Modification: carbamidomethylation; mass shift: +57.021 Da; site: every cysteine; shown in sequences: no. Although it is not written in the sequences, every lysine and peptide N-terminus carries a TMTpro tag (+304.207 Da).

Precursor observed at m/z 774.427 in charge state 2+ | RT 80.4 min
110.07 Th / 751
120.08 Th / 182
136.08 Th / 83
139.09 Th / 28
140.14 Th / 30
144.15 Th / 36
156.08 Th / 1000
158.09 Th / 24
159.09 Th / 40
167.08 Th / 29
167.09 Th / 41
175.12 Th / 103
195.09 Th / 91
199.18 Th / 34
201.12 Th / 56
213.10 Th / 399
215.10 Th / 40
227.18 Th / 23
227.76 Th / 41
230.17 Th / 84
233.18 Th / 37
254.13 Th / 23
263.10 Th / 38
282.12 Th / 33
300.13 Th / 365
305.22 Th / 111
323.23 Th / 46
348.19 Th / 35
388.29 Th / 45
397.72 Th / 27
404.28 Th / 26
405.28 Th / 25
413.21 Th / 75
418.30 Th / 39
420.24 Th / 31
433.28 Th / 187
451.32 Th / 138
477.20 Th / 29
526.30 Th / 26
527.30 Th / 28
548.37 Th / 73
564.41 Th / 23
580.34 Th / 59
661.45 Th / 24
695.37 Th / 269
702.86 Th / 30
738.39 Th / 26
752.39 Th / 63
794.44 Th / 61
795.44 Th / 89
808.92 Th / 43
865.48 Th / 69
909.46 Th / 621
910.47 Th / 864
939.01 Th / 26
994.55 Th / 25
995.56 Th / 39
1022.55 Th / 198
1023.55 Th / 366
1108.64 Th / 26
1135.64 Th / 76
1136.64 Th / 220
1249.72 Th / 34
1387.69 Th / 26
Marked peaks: 110.07 imm H, 120.08 imm F, 156.08 y1, 195.09 y2-H2O, 199.18 IL-CO internal, 201.12 IS internal, 213.10 y2, 215.10 DV internal, 227.18 IL internal, 263.10 FD internal, 282.12 y3-H2O, 300.13 y3, 305.22 whole tag, 405.28 a1, 413.21 y4, 433.28 b1, 477.20 FDVD internal, 526.30 y5, 580.34 b2, 695.37 b3, 794.44 b4, 909.46 b5, 994.55 a6, 1022.55 b6, 1135.64 b7
Sequences that fit:
  QFDVDILISGH - 0.99
Bonds covered: 10 of 10
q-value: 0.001
Protein's organism: Homo sapiens
Cleavage: one end was not made by the enzyme
Stretches of unproven order: none

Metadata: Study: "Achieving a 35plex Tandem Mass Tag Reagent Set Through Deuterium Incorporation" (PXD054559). The origin of the sample is Homo sapiens. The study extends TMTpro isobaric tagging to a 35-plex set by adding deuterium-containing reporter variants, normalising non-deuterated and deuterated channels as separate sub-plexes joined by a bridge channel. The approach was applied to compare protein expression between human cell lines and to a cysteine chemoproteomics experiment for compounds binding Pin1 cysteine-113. Recorded for this sample: material: cells. Protease: trypsin. The spectra were recorded with HCD fragmentation.